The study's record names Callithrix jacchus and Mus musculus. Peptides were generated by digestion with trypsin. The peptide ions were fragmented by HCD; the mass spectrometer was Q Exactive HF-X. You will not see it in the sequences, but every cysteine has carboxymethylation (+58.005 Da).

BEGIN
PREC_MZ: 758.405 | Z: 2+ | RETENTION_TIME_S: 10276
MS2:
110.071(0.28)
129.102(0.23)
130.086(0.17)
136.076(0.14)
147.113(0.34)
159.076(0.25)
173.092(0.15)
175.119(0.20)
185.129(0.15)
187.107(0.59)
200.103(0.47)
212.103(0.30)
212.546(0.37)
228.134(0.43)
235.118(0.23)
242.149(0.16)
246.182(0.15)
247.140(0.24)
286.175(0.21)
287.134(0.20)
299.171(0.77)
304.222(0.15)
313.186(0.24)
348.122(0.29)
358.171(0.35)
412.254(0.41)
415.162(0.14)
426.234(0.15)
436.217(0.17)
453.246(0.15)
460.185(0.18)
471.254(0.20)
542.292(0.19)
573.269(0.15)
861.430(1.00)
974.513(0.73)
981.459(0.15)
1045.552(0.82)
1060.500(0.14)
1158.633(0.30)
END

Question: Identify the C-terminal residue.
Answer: Lysine (K).

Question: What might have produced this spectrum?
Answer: ASAQLALGENSEVVK
Est. probability: 0.99

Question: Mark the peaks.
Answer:
129.102 → y1-H2O
130.086 → y1-NH3
147.113 → y1
159.076 → b2
185.129 → int(LA)
200.103 → int(AQ)
212.103 → b3-H2O
242.149 → int(QL)
246.182 → y2
287.134 → int(SAQ)
313.186 → int(AQL)
358.171 → b4
453.246 → b5-H2O
471.254 → b5
542.292 → b6
861.430 → y8
974.513 → y9
1045.552 → y10
1158.633 → y11